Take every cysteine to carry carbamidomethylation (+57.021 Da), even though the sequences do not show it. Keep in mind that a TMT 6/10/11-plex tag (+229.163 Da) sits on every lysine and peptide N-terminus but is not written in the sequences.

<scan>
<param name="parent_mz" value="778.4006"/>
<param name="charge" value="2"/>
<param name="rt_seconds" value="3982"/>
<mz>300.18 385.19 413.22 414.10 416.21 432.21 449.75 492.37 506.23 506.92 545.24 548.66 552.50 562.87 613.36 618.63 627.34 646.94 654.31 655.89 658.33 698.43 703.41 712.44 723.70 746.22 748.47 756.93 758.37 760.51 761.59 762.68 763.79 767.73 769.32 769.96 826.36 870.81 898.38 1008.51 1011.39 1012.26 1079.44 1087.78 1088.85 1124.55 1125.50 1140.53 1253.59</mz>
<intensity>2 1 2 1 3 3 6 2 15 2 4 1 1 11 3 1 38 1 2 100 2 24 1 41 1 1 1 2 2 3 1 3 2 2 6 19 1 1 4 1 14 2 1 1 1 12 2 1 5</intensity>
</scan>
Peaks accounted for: y_4 = 432.21 | y_5 +L = 545.24 | y_6 +I = 658.33 | b_2 +AD = 416.21 | b_6 = 898.38 | b_6++ = 449.75 | b_7 +I = 1011.39 | b_7++ = 506.23 | b_8 +L = 1124.55 | b_8++ = 562.87 | b_9 +E = 1253.59 | b_9++ = 627.34 | b_10++ +G = 655.89 | b_11++ +L = 712.44 | b_7 M+1 = 1012.26 | b_8 M+1 = 1125.50
Top hit: ADTHDEILEGLN
Confidence in the match: firm, 99%
PTMs: only the fixed ones
Chemical formula: C63[13C]4H107N16[15N]O25
Matched intensity: 73%
Bonds covered: 7 of 11
Source protein: Alpha-1-antitrypsin (SERPINA1, P01009)
Observed mass: 1554.787 Da
Order not fixed by the main ion series: A1-D2, T3-E6

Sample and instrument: The specimen is from Homo sapiens. Sample conditions: material: formalin-fixed paraffin-embedded tumour tissue; clinical group: soft tissue sarcoma; mixed: 10 sarcoma patient samples plus pooled reference; fraction: high-pH fraction 05. Digestion protease: trypsin. Instrument and fragmentation method: Orbitrap Fusion Lumos, CID. MS2 resolution: low (0.5 m/z tolerance).